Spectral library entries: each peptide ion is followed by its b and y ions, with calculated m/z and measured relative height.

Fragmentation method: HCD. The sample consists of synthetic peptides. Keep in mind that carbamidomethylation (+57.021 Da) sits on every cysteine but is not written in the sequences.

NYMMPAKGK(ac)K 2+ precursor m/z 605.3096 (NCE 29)
147.113 / 13% y1 | 278.114 / 44% b2
317.218 / 2% y2 | 335.716 / 9% y6++
374.240 / 12% y3 | 401.236 / 3% y7++
409.154 / 66% b3 | 466.756 / 7% y8++
502.335 / 5% y4 | 540.195 / 2% b4
548.288 / 17% y9++ | 670.425 / 100% y6
801.465 / 48% y7 | 932.506 / 35% y8
1063.506 / 3% b9

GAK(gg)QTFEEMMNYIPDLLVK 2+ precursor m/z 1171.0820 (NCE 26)
246.181 / 7% y2 | 359.265 / 5% y3
371.204 / 23% b3 | 472.349 / 8% y4
499.262 / 7% b4 | 600.310 / 8% b5
684.429 / 100% y6 | 747.378 / 12% b6
797.513 / 14% y7 | 876.421 / 12% b7
960.576 / 11% y8 | 1005.464 / 9% b8
1074.619 / 15% y9 | 1107.053 / 7% y17++
1136.504 / 15% b9 | 1205.660 / 10% y10
1267.545 / 9% b10 | 1336.700 / 13% y11
1465.743 / 13% y12 | 1594.786 / 10% y13
1657.735 / 23% b13

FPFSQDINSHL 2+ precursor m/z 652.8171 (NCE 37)
132.102 / 8% y1 | 245.128 / 100% b2
269.161 / 93% y2 | 356.193 / 34% y3
392.197 / 8% b3 | 470.236 / 45% y4
479.229 / 9% b4 | 579.283 / 19% y10++
583.320 / 23% y5 | 607.287 / 4% b5
698.347 / 29% y6 | 722.314 / 11% b6
826.405 / 10% y7 | 913.437 / 78% y8
1036.473 / 4% b9 | 1060.506 / 49% y9
1157.559 / 5% y10

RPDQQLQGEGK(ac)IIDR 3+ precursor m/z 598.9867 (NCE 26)
175.119 / 9% y1 | 249.127 / 3% b4++
254.161 / 8% b2 | 290.146 / 16% y2
313.156 / 28% b5++ | 343.713 / 4% y5++
369.188 / 6% b3 | 369.698 / 26% b6++
372.224 / 8% y6++ | 403.230 / 30% y3
433.728 / 22% b7++ | 462.238 / 14% b8++
465.256 / 6% y8++ | 497.247 / 14% b4
516.314 / 40% y4 | 526.760 / 7% b9++
529.285 / 7% y9++ | 585.828 / 3% y10++
625.305 / 80% b5 | 640.323 / 14% b11++
686.420 / 10% y5 | 696.865 / 4% b12++
738.389 / 50% b6 | 743.441 / 59% y6
753.407 / 1% b13++ | 866.448 / 26% b7
872.484 / 17% y7 | 923.469 / 9% b8
929.505 / 100% y8 | 1052.512 / 10% b9
1057.564 / 36% y9 | 1109.533 / 6% b10
1170.648 / 2% y10 | 1279.639 / 4% b11

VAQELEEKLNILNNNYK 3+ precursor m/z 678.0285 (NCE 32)
147.113 / 20% y1 | 171.113 / 55% b2
299.171 / 28% b3 | 310.176 / 24% y2
383.198 / 5% y6++ | 424.219 / 18% y3
428.214 / 15% b4 | 464.243 / 3% b8++
538.262 / 24% y4 | 541.298 / 7% b5
577.806 / 3% b10++ | 617.351 / 19% y10++
652.305 / 80% y5 | 670.341 / 3% b6
681.872 / 23% y11++ | 746.394 / 20% y12++
765.389 / 100% y6 | 799.383 / 5% b7
802.936 / 43% y13++ | 867.457 / 37% y14++
878.473 / 33% y7 | 927.478 / 3% b8
931.486 / 13% y15++ | 967.005 / 26% y16++
992.516 / 50% y8 | 1040.562 / 5% b9
1105.600 / 33% y9 | 1154.605 / 8% b10
1233.695 / 11% y10 | 1362.738 / 8% y11
1491.780 / 5% y12

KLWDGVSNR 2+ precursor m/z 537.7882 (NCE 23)
175.119 / 3% y1 | 242.186 / 23% b2
289.162 / 1% y2 | 376.194 / 10% y3
417.199 / 2% y7++ | 428.266 / 12% b3
473.741 / 5% y8++ | 475.262 / 4% y4
532.284 / 67% y5 | 543.293 / 44% b4
647.311 / 31% y6 | 699.382 / 6% b6
833.390 / 100% y7 | 900.457 / 1% b8
946.474 / 61% y8